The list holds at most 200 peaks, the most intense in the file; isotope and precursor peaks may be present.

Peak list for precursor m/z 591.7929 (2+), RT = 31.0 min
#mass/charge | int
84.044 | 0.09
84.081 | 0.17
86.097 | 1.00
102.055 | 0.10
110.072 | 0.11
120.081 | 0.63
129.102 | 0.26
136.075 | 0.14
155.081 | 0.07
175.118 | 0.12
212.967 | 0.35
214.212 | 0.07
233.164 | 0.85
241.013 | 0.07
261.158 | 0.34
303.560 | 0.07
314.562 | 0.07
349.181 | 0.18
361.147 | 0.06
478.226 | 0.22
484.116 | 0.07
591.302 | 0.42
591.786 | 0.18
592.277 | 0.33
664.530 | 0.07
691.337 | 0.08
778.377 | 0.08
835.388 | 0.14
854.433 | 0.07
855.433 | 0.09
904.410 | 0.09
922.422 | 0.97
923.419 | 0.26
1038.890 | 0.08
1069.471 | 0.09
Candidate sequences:
* IFSGSNVESSR	confident
Elemental formula: C49H79N15O19
Precursor error: +3.0 ppm
Matched intensity: 68%
Cleavages seen: 8 of 10
Residues the ladder does not order: N6-V7
Assigned peaks: 175.118 -> y1, 349.181 -> y3, 478.226 -> y4, 691.337 -> y6, 778.377 -> y7, 835.388 -> y8, 922.422 -> y9, 1069.471 -> y10, 261.158 -> b2, 904.410 -> b9-NH3, 233.164 -> a2, 591.786 -> p++, 84.044 -> imm E-H2O, 86.097 -> imm L/I, 102.055 -> imm E, 120.081 -> imm F, 923.419 -> y9 isotope

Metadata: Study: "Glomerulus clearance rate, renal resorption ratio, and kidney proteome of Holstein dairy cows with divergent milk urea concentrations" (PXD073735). The origin of the sample is Bos taurus. Recorded for this sample: strain: German Holstein; material: kidney cortex and medulla; medium: total mixed ration, 15% crude protein. Protein cleavage by trypsin. MS used: Q Exactive HF.